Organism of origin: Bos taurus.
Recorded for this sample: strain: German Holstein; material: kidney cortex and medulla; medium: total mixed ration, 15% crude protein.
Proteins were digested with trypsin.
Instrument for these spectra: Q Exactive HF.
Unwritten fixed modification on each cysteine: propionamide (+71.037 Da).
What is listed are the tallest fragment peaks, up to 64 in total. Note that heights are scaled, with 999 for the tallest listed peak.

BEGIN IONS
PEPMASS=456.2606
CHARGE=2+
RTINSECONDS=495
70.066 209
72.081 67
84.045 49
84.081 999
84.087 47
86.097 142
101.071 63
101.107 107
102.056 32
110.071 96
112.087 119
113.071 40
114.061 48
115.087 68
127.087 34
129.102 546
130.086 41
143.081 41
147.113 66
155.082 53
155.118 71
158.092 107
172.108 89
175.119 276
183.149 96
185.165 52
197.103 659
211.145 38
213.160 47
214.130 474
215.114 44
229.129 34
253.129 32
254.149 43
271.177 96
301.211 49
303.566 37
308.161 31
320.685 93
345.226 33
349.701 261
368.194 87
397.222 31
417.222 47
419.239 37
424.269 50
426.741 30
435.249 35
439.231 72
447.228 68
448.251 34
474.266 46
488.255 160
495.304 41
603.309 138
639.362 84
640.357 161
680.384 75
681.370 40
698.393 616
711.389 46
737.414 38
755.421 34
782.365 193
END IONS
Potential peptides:
1. GRPIAGQGR (high)
Formula: C37H66N16O11 | Calculated mass: 910.5097 Da | Precursor error: -3.3 ppm | Share of listed intensity explained: 47% | Species: Bos taurus | Precursor neutral mass: 910.507 Da | Order not fixed by the main ion series: G1-R2, P3-I4, G6-Q7
Assignments: 175.119 = y1 +R, 417.222 = y4 +GQG, 488.255 = y5 +A, 698.393 = y7 +PI, 349.701 = y7++, 214.130 = b2 +GR, 424.269 = b4 +PI, 495.304 = b5 +A, 680.384 = b7 +GQ, 737.414 = b8 +G, 158.092 = y1-NH3, 215.114 = y2-NH3, 681.370 = y7-NH3, 419.239 = y8-NH3++, 197.103 = b2-NH3, 183.149 = internal-PI-CO, 211.145 = internal-PI, 70.066 = imm P, 84.045 = imm Q-NH3, 86.097 = imm L/I, 101.071 = imm Q, 112.087 = imm R-NH3